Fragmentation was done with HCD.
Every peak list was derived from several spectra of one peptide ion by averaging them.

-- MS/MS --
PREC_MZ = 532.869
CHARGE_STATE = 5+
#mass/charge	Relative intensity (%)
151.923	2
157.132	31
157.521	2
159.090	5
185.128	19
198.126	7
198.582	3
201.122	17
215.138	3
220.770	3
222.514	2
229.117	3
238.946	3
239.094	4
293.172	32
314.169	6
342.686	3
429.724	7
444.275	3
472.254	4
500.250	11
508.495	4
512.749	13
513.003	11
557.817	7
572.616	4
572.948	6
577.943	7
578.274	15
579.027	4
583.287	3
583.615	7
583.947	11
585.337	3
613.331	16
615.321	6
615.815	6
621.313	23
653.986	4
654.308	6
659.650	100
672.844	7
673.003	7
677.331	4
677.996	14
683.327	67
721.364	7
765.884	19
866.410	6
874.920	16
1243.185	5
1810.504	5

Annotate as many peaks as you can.
444.275  y4
429.724  y7^2 +HYN
557.817  y9^2 +KK
615.321  y10^2 +D
672.844  y11^2 +D
874.920  y13^2 +W(+15.99)W(+15.99)
583.615  y13^3
621.313  y14^3 +I
659.650  y15^3 +D
683.327  y16^3 +A
185.128  b2 +AL
314.169  b3 +E
500.250  b4 +W
613.331  b5 +L
866.410  y13-NH3^2
157.132  a2
472.254  a4
585.337  a5
201.122  int. SL
229.117  int. DI
159.090  imm W
583.947  y13^3+i
615.815  y10^2+i

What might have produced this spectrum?
ALEWLADIW(+15.99)W(+15.99)DDKKHYNPSLK
Probability correct: 99%

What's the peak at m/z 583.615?
The peak at m/z 583.615 is y13^3: the last 13 residues (WWDDKKHYNPSLK), charge 3+.

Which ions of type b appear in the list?
b2, b3, b4 and b5.